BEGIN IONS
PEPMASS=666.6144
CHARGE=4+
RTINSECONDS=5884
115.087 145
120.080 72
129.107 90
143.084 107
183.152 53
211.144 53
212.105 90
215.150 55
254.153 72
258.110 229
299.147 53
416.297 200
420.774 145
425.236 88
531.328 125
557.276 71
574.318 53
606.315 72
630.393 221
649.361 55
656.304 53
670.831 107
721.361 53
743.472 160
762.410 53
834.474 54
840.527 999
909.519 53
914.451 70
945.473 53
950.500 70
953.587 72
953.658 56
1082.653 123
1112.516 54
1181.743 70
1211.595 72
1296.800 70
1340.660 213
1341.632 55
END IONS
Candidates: {"AADLPNSFKFLYDVELPIVDKIR": 0.90}
PTMs: none; Elemental formula: C125H195N29O35; Precursor mass error: -3.2 ppm; Bond coverage: 9 of 22; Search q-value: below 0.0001
Identified fragments:
115.087 a2
120.080 imm(F)
143.084 b2
183.152 internal LP-CO
211.144 internal LP
212.105 internal PN
258.110 b3
416.297 y3
420.774 y7(2+)
531.328 y4
630.393 y5
743.472 y6
840.527 y7
1082.653 y9
1181.743 y10

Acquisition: Sample source (organism): Cyprinus carpio. Conditions of this sample: material: skin mucus; treatment: Ichthyophthirius multifiliis exposure by cohabitation; time: 1 day post-exposure; group: exposed 1 day. Protein cleavage by trypsin. Tandem mass spectra were obtained on TripleTOF 5600.